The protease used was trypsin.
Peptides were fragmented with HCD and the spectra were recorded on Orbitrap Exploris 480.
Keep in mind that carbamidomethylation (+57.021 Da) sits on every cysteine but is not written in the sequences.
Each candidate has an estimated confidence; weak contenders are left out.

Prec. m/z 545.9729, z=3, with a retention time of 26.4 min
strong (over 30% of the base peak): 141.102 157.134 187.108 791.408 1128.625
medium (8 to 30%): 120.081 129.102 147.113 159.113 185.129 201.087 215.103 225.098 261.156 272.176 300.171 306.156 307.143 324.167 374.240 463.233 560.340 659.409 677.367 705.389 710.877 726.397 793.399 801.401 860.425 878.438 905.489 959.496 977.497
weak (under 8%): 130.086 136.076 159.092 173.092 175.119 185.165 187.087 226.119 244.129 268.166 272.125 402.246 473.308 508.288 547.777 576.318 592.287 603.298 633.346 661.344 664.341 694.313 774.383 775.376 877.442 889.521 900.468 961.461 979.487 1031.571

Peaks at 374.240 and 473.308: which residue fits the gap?
Gap: 99.068 | Match: valine (V) | Residue mass: 99.068

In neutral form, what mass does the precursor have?
(m/z − 1.00728) × 3 = 1634.897 Da.

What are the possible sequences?
1) AIVSHPADSVVSVLNK, near certain, 99%

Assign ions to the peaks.
129.102 -> y1-H2O | 130.086 -> y1-NH3 | 147.113 -> y1 | 157.134 -> a2 | 159.113 -> internal-VS-CO | 185.129 -> b2 | 187.108 -> internal-VS | 225.098 -> internal-SH | 244.129 -> y2-NH3 | 261.156 -> y2 | 306.156 -> internal-HPA | 324.167 -> internal-VSH | 374.240 -> y3 | 473.308 -> y4 | 508.288 -> b5 | 560.340 -> y5 | 633.346 -> y12++ | 659.409 -> y6 | 726.397 -> y14++ | 791.408 -> b8 | 860.425 -> b9-H2O | 878.438 -> b9 | 959.496 -> b10-H2O | 977.497 -> b10 | 1031.571 -> y10 | 1128.625 -> y11

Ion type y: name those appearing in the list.
y1, y2, y3, y4, y5, y6, y10, y11, y12 and y14.

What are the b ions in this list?
b2, b5, b8, b9 and b10.

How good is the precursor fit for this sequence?
Expected m/z 545.9737; deviation -1.4 ppm.